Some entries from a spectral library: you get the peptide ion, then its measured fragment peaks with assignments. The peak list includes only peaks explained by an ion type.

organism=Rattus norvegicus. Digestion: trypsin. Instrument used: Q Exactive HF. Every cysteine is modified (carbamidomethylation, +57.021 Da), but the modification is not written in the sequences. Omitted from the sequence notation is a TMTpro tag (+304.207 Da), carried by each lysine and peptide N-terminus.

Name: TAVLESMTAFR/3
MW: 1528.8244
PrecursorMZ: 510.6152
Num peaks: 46
112.087 1 imm R-NH3
120.081 16 imm F
158.092 4 y1-NH3
173.092 2 int. TA
175.119 14 y1
191.085 4 int. SM-CO
191.118 2 int. AF-CO
199.071 3 int. ES-H2O
215.139 5 int. LE-CO
217.082 1 int. ES
219.080 2 int. SM
219.113 1 int. AF
233.095 1 int. MT
243.134 6 int. LE
302.117 2 int. SMT-H2O
305.161 10 y2-NH3
305.214 3 tag ion
320.127 2 int. SMT
322.187 6 y2
376.198 4 y3-NH3
378.267 1 a1
393.224 11 y3
406.262 15 b1
449.304 6 a2
459.289 5 b2-H2O
476.261 2 y4-H2O
477.246 2 y4-NH3
477.299 68 b2
494.272 34 y4
548.373 15 a3
576.367 100 b3
607.302 1 y5-H2O
625.312 18 y5
661.454 2 a4
689.452 30 b4
694.332 8 y6-H2O
712.344 57 y6
790.499 2 a5
800.484 2 b5-H2O
818.494 11 b5
823.376 18 y7-H2O
841.387 38 y7
887.516 6 b6-H2O
905.525 3 b6
936.460 4 y8-H2O
954.471 12 y8
ID confidence: very high

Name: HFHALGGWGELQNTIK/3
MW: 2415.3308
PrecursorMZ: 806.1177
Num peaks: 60
110.071 17 imm H
120.081 2 imm F
159.092 8 imm W
209.103 2 int. HA
216.098 2 int. NT
242.150 4 int. LQ
243.109 2 int. QN
244.108 2 int. GW
300.155 2 int. GEL
301.129 2 int. GGW
305.214 7 tag ion
356.172 2 int. FHA
358.151 2 int. GGWG
373.151 3 int. WGE
414.278 6 a1
442.273 24 b1
451.320 67 y1
561.347 8 a2
564.404 36 y2
589.342 29 b2
647.442 3 y3-H2O
665.452 30 y3
698.406 36 a3
726.401 69 b3
761.484 4 y4-H2O
762.468 11 y4-NH3
769.442 6 a4
779.495 41 y4
797.438 71 b4
810.422 2 b12-H2O 2+
882.528 3 a5
889.542 7 y5-H2O
890.527 16 y5-NH3
907.554 17 y5
910.522 33 b5
917.969 3 b14-H2O 2+
967.543 24 b6
996.570 4 a7
1003.612 3 y6-NH3
1020.638 9 y6
1024.565 43 b7
1149.682 2 y7
1182.649 36 a8
1189.677 3 y8-NH3
1206.701 7 y8
1210.646 16 b8
1239.672 2 a9
1249.655 2 b9-H2O
1267.666 51 b9
1368.714 25 a10
1378.697 4 b10-H2O
1396.709 100 b10
1489.805 2 y11-NH3
1491.782 3 b11-H2O
1506.824 3 y11
1609.853 2 a12
1637.851 15 b12
1734.870 3 b13-NH3
1751.893 8 b13
1852.941 2 b14
ID confidence: very high

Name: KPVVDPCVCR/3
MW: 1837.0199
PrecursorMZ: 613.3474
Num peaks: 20
175.119 5 y1
258.090 2 int. PC
305.214 4 tag ion
318.123 2 y2-NH3
357.159 2 int. PCV
411.223 1 int. PVVD
674.275 5 y5-NH3
691.301 100 y5
709.521 5 a1
737.516 9 b1
806.328 2 y6
905.396 2 y7
905.642 1 a3
933.637 3 b3
1032.706 2 b4
1101.517 21 y9
1147.732 20 b5
1376.821 1 a7
1404.817 2 b7
1838.027 18 p
ID confidence: very high